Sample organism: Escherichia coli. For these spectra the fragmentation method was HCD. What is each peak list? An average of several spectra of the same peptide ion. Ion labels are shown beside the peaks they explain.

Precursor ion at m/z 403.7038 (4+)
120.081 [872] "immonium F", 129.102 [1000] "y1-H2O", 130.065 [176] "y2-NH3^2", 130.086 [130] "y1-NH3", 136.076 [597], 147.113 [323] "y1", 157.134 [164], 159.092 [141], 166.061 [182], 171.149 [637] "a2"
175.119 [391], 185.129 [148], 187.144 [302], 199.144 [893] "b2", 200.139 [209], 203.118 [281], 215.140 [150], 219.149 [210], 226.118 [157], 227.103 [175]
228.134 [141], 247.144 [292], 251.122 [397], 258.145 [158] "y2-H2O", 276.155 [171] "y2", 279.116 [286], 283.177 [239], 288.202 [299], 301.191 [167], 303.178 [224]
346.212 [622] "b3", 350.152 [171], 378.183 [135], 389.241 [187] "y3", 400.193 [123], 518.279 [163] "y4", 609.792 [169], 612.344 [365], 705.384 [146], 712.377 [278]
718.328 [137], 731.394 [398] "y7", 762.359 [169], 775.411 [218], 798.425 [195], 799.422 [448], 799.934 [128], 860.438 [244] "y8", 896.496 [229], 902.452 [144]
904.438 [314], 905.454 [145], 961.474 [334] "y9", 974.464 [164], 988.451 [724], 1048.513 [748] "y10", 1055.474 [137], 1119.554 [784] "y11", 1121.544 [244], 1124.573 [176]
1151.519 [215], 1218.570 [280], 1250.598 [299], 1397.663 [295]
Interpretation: VVFM[Oxidation]ASTEGGVEIEK [99%]
Molecular formula: C70H114N16O25S | Theoretical neutral mass: 1610.7862 Da | Matched intensity: 41% | Bond coverage: 11 of 14 | Organism: Escherichia coli